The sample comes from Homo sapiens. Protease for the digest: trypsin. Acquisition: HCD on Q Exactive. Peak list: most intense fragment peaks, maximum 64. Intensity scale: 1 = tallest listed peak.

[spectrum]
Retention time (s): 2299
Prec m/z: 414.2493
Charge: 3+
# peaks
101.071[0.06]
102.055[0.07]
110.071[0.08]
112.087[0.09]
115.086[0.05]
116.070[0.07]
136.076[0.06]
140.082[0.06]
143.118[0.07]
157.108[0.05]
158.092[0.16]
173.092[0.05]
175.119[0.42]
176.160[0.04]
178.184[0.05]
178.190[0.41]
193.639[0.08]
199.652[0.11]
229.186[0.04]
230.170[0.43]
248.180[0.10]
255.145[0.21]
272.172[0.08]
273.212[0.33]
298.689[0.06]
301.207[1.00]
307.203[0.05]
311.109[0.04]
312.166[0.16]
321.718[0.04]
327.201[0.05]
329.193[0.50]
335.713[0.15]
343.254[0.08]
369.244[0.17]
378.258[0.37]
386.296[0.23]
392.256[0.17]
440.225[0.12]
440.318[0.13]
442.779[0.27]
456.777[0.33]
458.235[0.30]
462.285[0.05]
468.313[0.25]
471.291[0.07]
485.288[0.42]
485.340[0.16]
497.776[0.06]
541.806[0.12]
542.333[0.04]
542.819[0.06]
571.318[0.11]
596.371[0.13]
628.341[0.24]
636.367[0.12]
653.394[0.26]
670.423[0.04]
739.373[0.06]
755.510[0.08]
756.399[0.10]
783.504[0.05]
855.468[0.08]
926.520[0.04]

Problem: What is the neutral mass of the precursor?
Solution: The value is 1239.726 Da, the product of (m/z − 1.00728) and 3.

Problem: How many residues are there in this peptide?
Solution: 9 residues long.

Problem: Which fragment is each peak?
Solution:
y1 +R	175.12
y2 +P	272.17
y3 +G	329.19
y4 +E	458.24
y5 +L	571.32
y6 +G	628.34
y7 +Q	756.40
y8 +V	855.47
b1++ +[TMT6plex]-R	193.64
b2 +V	485.34
b3++ +Q	307.20
b4 +G	670.42
b4++	335.71
b5 +L	783.50
b5++	392.26
b6++ +E	456.78
b7++ +G	485.29
y1-H2O	157.11
y1-NH3	158.09
y2-NH3	255.15
y3-NH3	312.17
y4-H2O	440.23
y7-NH3	739.37
b2-NH3	468.31
b3-NH3	596.37
b3-NH3++	298.69
b4-NH3	653.39
b4-NH3++	327.20
a5	755.51
Q immonium	101.07
E immonium	102.06
R-NH3 immonium	112.09
intact tag	230.17

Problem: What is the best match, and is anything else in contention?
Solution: [TMT6plex]-RVQGLEGPR 0.99